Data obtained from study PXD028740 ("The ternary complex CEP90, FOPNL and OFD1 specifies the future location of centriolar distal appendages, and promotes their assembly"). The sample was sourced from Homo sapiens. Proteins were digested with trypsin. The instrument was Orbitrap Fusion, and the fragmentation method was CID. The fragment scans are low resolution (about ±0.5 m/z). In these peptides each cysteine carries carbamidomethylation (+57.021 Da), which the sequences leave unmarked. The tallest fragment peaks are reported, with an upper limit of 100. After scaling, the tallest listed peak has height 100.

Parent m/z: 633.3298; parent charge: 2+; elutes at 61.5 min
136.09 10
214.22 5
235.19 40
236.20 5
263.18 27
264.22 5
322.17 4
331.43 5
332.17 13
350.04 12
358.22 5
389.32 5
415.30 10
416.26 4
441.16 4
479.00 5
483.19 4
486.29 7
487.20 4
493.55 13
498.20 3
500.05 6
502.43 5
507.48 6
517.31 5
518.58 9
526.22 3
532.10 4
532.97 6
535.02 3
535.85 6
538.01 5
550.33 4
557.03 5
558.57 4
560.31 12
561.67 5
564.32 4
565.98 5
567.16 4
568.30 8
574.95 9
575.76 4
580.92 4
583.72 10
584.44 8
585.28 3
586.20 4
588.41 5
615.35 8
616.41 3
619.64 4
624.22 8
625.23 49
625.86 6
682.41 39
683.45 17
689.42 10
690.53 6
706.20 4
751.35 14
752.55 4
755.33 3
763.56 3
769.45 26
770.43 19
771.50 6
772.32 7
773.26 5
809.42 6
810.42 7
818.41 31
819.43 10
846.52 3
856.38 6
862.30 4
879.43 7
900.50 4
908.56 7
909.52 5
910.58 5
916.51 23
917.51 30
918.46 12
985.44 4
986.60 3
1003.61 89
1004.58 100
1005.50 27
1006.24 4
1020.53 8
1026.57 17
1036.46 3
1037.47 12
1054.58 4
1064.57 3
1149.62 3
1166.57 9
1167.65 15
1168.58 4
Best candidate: VYSFSPVAGPNK
Assignment confidence: 0.99
Formula: C59H88N14O17
Mass error: -0.1 ppm
Explained intensity: 42%
Backbone bonds with an ion: 8 of 11
From protein: M-phase phosphoprotein 8 (MPHOSPH8, Q99549)
Taxon: Homo sapiens
Order taken from the database: P6-V7, P10-K12
Labelled peaks: immonium Y 136.09 | a2 235.19 | b2 263.18 | a3 322.17 | b3-H2O 332.17 | y3 358.22 | y4 415.30 | y4 isotope 416.26 | y5 486.29 | y6-NH3 568.30 | y11-H2O(2+) 574.95 | y11(2+) 583.72 | precursor-H2O(2+) 624.22 | precursor-NH3(2+) 625.23 | y7 682.41 | y7 isotope 683.45 | y8-H2O 751.35 | y8 769.45 | b9 908.56 | b9 isotope 909.52 | y9 916.51 | y10-H2O 985.44 | y10 1003.61 | y11-NH3 1149.62 | y11 1166.57